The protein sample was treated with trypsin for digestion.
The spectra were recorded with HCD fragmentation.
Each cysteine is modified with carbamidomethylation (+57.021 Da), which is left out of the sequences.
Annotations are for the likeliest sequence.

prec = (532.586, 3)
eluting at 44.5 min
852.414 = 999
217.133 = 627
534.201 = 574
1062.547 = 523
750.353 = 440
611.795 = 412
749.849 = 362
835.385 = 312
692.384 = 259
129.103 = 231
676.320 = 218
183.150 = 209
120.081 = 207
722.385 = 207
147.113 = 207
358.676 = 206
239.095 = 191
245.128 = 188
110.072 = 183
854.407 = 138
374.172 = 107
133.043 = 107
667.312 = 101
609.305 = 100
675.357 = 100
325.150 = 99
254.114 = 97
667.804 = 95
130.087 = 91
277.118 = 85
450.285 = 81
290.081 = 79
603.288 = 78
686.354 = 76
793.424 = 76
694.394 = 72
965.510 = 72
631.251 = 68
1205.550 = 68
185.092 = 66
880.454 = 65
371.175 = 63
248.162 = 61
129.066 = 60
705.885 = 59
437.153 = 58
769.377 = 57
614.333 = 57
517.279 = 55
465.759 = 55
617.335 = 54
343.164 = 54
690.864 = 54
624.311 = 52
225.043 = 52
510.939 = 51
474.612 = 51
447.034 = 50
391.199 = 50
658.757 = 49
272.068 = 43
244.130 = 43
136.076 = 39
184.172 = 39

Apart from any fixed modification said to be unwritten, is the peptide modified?
The answer is no.

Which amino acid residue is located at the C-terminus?
Lysine (K)

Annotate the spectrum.
147.11 is y1+, 450.29 is y3+, 692.38 is y5+, 852.41 is y6+, 965.51 is y7+, 1062.55 is y8+, 611.80 is y9++, 676.32 is y10++, 749.85 is y11++, 245.13 is b2+, 374.17 is b3+, 534.20 is b4+, 631.25 is b5+, 129.10 is y1-H2O+, 130.09 is y1-NH3+, 675.36 is y5-NH3+, 835.39 is y6-NH3+, 1205.55 is y9-NH3+, 603.29 is y9-NH3++, 667.31 is y10-H2O++, 667.80 is y10-NH3++, 217.13 is a2+, 272.07 is int(EC-H2O), 277.12 is int(FE), 290.08 is int(EC), 371.18 is int(CPI), 437.15 is int(FEC), 769.38 is int(PICNQR), 120.08 is Imm-F, 133.04 is Imm-C(cam), 750.35 is y11++ M+1

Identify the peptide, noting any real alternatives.
PFECPICNQRFK
Match confidence: 99%
Other possibilities: none found